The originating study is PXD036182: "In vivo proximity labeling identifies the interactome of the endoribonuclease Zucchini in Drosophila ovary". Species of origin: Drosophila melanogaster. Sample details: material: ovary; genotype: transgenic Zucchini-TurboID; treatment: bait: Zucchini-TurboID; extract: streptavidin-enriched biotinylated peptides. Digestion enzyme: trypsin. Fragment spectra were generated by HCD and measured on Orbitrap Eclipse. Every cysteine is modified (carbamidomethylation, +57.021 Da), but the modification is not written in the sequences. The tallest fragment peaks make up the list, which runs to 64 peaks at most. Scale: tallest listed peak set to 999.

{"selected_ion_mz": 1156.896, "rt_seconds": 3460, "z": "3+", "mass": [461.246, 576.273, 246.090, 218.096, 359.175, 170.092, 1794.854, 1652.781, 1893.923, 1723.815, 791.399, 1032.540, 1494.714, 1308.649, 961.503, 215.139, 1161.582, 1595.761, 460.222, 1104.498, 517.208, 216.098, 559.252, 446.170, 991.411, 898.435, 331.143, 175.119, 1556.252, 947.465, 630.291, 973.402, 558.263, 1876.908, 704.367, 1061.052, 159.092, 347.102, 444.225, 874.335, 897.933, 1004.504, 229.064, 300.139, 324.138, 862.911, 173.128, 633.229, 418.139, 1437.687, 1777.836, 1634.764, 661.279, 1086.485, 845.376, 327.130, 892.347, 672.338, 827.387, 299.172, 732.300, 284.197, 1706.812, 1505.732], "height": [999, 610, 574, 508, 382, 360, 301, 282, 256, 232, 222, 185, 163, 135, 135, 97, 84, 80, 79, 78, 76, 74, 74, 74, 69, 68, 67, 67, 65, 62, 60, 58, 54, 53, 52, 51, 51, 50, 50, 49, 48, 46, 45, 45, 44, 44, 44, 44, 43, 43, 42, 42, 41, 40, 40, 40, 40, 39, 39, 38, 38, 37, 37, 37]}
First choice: NMITGTSQADCAVLIVAAGTGEFEAGISKN[Deamidated]GQTR 0.98
Modifications: deamidation on N30 | Elemental formula: C144H238N42O53S2 | Theoretical neutral mass: 3467.6661 Da
Fragment annotation: {"y4": 461.246, "y5": 576.273, "b2": 246.090, "a2": 218.096, "b3": 359.175, "y18": 1794.854, "y16": 1652.781, "y19": 1893.923, "y17": 1723.815, "y7": 791.399, "y10": 1032.540, "y14": 1494.714, "y12": 1308.649, "y9": 961.503, "int. IT": 215.139, "y11": 1161.582, "y15": 1595.761, "b4": 460.222, "int. SQ": 216.098, "int. DCAV": 446.170, "y18++ isotope": 898.435, "int. CAV": 331.143, "y1": 175.119, "y19++": 947.465, "y5-H2O": 558.263, "y19-NH3": 1876.908, "y6": 704.367, "int. ADC": 347.102, "int. CAVL": 444.225, "y18++": 897.933, "b2-NH3": 229.064, "int. ADCA": 418.139, "y13": 1437.687, "y18-NH3": 1777.836, "y16-H2O": 1634.764, "int. VAAG": 299.172, "int. AVL": 284.197}